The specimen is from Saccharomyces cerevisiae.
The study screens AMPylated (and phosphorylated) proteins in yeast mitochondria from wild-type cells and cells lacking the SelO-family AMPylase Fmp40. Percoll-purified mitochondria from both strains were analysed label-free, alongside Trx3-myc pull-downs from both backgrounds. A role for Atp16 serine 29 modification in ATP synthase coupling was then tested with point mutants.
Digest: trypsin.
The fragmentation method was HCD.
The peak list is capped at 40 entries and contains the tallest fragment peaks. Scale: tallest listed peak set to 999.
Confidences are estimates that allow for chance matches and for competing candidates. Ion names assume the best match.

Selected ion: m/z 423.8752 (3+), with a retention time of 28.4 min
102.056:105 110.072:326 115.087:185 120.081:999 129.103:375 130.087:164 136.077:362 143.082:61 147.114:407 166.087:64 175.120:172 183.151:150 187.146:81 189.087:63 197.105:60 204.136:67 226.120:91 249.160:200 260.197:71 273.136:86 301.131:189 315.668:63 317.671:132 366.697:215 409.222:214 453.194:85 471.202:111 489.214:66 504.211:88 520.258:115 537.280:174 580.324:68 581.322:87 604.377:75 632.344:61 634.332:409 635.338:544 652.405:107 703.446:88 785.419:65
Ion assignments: {"imm H": 110.072, "imm F": 120.081, "imm Y": 136.077, "y1": 175.120, "internal ST": 189.087, "internal PQ": 226.120, "a2": 273.136, "b2": 301.131, "y5²⁺": 317.671, "y3": 409.222, "b4-H2O": 471.202, "b4": 489.214, "y4-NH3": 520.258, "y4": 537.280, "y5": 634.332}
Matches:
1. HYSTFPQSFR - very high
Formula: C59H80N16O16; Backbone bonds with an ion: 6 of 9